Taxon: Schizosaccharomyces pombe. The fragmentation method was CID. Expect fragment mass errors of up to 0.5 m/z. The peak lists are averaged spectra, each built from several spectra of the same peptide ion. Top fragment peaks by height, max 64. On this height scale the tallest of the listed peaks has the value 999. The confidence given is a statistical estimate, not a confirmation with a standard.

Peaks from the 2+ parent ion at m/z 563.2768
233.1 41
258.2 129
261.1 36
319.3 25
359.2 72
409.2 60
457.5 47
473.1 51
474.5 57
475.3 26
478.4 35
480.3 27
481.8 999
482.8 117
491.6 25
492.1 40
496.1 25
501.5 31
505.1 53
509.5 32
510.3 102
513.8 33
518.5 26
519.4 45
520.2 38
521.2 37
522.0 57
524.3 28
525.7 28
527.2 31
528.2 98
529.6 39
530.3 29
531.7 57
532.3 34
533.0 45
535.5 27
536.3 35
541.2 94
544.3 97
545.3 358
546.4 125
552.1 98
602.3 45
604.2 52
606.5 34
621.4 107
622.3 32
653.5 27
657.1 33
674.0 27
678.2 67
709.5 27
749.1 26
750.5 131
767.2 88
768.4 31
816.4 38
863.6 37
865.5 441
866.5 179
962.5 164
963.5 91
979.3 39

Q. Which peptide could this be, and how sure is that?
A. YPDEFDVIK
Chance of being right: 99%

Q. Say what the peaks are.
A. 233.1 [a2] | 261.1 [b2] | 481.8 [y8++] | 505.1 [b4] | 621.4 [y5] | 622.3 [y5 isotope] | 750.5 [y6] | 767.2 [b6] | 865.5 [y7] | 962.5 [y8] | 963.5 [y8 isotope]